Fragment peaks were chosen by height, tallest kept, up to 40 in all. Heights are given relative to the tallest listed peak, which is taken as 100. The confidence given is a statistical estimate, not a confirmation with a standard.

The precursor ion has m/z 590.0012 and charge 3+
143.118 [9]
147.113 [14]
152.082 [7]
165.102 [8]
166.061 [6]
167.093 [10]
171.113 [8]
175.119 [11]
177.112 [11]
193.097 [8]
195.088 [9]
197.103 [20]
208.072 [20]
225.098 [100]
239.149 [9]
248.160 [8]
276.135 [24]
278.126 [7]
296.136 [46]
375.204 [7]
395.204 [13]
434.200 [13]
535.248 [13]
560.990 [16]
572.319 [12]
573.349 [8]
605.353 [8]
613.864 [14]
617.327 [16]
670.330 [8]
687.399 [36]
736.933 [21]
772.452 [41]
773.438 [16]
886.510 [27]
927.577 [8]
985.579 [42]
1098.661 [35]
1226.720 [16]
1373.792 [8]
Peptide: SHAVFQIVLRPQGSTK
Confidence in the match: 99%
Other possibilities: none
Formula: C79H130N24O22
Theoretical neutral mass: 1766.9792 Da
Precursor mass error: +1.5 ppm
Bond coverage: 11 of 15
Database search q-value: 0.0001
Protein: Kinesin-like protein Klp10A (Klp10A, Q960Z0)
Taxon: Drosophila melanogaster
Observed mass: 1766.982 Da
Order taken from the database: L9-R10, P11-S14
Assigned peaks: 143.12 = internal-AV-CO, 147.11 = y1, 171.11 = internal-AV, 197.10 = a2, 225.10 = b2, 248.16 = y2, 276.14 = internal-FQ, 278.13 = b3-H2O, 296.14 = b3, 375.20 = internal-VFQ, 395.20 = b4, 560.99 = y15+++, 605.35 = y11-NH3++, 613.86 = y11++, 617.33 = y6, 670.33 = b6, 687.40 = y12++, 736.93 = y13++, 772.45 = y14++, 886.51 = y8, 985.58 = y9, 1098.66 = y10, 1226.72 = y11, 1373.79 = y12

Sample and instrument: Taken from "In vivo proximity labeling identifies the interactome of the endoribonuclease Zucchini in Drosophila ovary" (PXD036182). The origin of the sample is Drosophila melanogaster. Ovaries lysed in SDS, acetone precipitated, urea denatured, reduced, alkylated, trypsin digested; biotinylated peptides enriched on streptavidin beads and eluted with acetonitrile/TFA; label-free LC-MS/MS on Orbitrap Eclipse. Conditions of this sample: material: ovary; genotype: transgenic Zucchini-TurboID; treatment: bait: Zucchini-TurboID; extract: streptavidin-enriched biotinylated peptides. Enzymatic digestion was performed using trypsin. These are HCD spectra acquired on Orbitrap Eclipse.